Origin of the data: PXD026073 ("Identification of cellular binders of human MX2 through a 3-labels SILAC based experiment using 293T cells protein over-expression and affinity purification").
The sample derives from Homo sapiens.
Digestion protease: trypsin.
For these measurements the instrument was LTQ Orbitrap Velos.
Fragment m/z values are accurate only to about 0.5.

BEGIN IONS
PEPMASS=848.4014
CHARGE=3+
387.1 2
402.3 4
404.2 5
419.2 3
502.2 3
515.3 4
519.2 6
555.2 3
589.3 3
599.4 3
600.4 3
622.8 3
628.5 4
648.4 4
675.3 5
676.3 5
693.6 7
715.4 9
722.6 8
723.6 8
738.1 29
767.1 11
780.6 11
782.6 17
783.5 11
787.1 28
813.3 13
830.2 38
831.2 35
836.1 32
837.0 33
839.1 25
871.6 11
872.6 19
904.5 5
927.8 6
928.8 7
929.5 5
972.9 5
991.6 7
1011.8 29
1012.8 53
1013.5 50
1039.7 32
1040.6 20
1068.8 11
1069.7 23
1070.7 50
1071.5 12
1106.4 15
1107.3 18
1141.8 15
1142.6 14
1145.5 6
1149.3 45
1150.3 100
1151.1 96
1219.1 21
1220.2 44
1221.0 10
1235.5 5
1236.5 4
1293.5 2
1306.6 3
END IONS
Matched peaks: {"622.8": "y10^2+", "780.6": "y13^2+ +LSD", "837.0": "y14^2+ +L", "872.6": "y15^2+ +A", "1012.8": "y18^2+ +PAL", "1070.7": "y19^2+ +D", "1150.3": "y20^2+ +C[+57.0215]", "404.2": "b3 +NEC[+57.0215]", "519.2": "b4 +D", "871.6": "b8", "600.4": "y5-H2O", "1141.8": "y20-H2O^2+", "387.1": "b3-NH3", "502.2": "b4-NH3"}
Possible peptides:
1. NEC[+57.0215]DPALALLSDYVLHNSNTMR[+10.0083] (prob. 90%)
Modified residues: carbamidomethylation on C3 and a heavy SILAC label on R22
Formula: C100[13C]6H169N27[15N]4O37S2
Monoisotopic mass: 2542.1820 Da
Share of listed intensity explained: 28%
Protein match: 26S proteasome non-ATPase regulatory subunit 2 (PSMD2, Q13200)
Residues: 457-478
Neutral mass: 2542.182 Da
Order taken from the database: N1-E2, P5-L7, L10-D12, Y13-R22